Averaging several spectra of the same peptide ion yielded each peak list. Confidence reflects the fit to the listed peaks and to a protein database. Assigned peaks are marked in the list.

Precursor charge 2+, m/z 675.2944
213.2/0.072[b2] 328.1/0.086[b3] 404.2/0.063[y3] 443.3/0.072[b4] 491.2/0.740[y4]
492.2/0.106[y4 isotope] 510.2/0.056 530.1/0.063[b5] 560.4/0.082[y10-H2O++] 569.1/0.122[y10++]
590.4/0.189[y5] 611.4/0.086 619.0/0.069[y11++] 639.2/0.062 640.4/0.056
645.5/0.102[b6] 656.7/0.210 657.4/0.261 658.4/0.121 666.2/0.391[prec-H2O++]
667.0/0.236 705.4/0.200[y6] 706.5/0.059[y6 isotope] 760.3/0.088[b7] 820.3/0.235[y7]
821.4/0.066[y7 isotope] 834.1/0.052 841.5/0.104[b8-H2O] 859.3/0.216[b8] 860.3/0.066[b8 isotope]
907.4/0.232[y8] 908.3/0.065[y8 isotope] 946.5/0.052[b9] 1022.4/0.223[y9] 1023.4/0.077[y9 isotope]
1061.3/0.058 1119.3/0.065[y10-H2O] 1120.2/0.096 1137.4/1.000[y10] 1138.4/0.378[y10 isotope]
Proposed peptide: LVDDSDDVSNDR (secure)
Elemental formula: C52H84N16O26
Monoisotopic mass: 1348.5743 Da
Explained intensity: 80%
Protein match: TATA-binding protein-associated factor mot1 (mot1, O43065)
Residues: 1088-1099
Order not fixed by the main ion series: N10-R12

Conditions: Sample origin: Schizosaccharomyces pombe. Spectra were acquired by CID fragmentation. MS2 resolution: low (0.5 m/z tolerance).